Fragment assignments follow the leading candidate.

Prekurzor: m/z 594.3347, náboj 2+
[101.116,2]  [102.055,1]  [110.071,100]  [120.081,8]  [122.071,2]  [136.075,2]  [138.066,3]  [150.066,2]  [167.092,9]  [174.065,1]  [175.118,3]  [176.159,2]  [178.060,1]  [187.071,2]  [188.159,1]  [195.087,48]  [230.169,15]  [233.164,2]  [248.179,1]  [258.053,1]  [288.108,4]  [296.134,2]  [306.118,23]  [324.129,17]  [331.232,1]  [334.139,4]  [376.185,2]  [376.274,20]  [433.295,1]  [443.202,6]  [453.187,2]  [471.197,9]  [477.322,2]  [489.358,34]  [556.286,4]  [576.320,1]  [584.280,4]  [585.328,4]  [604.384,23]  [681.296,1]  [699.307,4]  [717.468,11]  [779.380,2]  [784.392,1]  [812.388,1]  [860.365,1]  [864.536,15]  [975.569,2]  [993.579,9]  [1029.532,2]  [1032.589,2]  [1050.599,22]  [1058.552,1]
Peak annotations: 376.274 = y1 +K(tmt), 489.358 = y2 +L, 604.384 = y3 +D, 717.468 = y4 +I, 864.536 = y5 +F, 993.579 = y6 +E, 1050.599 = y7 +G, 195.087 = b2 +HG, 324.129 = b3 +E, 471.197 = b4 +F, 584.280 = b5 +I, 699.307 = b6 +D, 812.388 = b7 +L, 975.569 = y6-H2O, 1032.589 = y7-H2O, 306.118 = b3-H2O, 453.187 = b4-H2O, 681.296 = b6-H2O, 167.092 = a2, 296.134 = a3, 443.202 = a4, 556.286 = a5, 784.392 = a7, 585.328 = p-H2O^2, 187.071 = int GE, 334.139 = int GEF, 376.185 = int FID, 102.055 = immonium E, 110.071 = immonium H, 120.081 = immonium F, 230.169 = cleaved tag
Hits: {"HGEFIDLK(tmt)": "99%"}
Modifications: a TMT 6/10/11-plex tag on K8 | Molecular formula: C52[13C]4H87N12[15N]O15 | Share of listed intensity explained: 91% | Bond coverage: 7 of 7 | From protein: thioredoxin-dependent peroxiredoxin (NEMVEDRAFT_v1g198315, A7RK73) | Residues: 21-28 | Organism: Nematostella vectensis

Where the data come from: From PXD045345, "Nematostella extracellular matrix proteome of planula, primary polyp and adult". The analysed material came from Nematostella vectensis. Experimental condition: material: decellularized mesoglea (extracellular matrix). The proteins underwent trypsin digestion. Spectrometer: Q Exactive.